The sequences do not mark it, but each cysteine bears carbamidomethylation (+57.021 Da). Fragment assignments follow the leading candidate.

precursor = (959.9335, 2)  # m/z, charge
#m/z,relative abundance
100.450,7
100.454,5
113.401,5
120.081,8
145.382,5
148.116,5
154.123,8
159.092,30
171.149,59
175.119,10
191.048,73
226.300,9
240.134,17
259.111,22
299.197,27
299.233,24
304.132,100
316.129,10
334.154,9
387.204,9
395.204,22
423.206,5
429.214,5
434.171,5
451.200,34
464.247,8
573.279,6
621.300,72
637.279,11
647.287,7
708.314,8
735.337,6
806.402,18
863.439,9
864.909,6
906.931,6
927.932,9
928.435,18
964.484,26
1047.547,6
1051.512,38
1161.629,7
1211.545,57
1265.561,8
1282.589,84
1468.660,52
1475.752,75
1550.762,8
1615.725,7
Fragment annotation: 175.119 = y1; 395.204 = y3; 621.300 = y5; 863.439 = y7; 964.484 = y8; 1051.512 = y9; 1211.545 = y10; 1282.589 = y11; 1468.660 = y12; 1615.725 = y13; 864.909 = y14++; 191.048 = b1; 304.132 = b2; 451.200 = b3; 637.279 = b4; 708.314 = b5; 1265.561 = y11-NH3; 240.134 = b2-CH4SO; 387.204 = b3-CH4SO; 573.279 = b4-CH4SO; 423.206 = a3; 927.932 = p-CH4SO++; 334.154 = int(FW); 120.081 = F immonium; 159.092 = W immonium; 928.435 = p-CH4SO++ iso1
Sequences that fit:
  [+43.0058]-M[+15.9949]LFWACSTNKPEGYR [90%]
Modifications: carbamylation on the N-terminus and oxidation on M1; Elemental formula: C84H123N23O25S2; Error: +1.2 ppm; Explained intensity: 68%; Bonds covered: 11 of 14; Source protein: FAS-associated factor 2 (Faf2, Q3TDN2); Location: 206-220; Taxon: Mus musculus; Precursor neutral mass: 1917.852 Da

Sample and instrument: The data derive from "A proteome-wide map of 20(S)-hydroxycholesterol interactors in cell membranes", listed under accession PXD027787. The origin of the sample is Mus musculus. Conditions of this sample: strain: NIH3T3; material: cell lysate; extract: biotinylated 20(S)-hydroxycholesterol probe pulldown. Enzyme used for proteolysis: trypsin. Acquired with HCD fragmentation.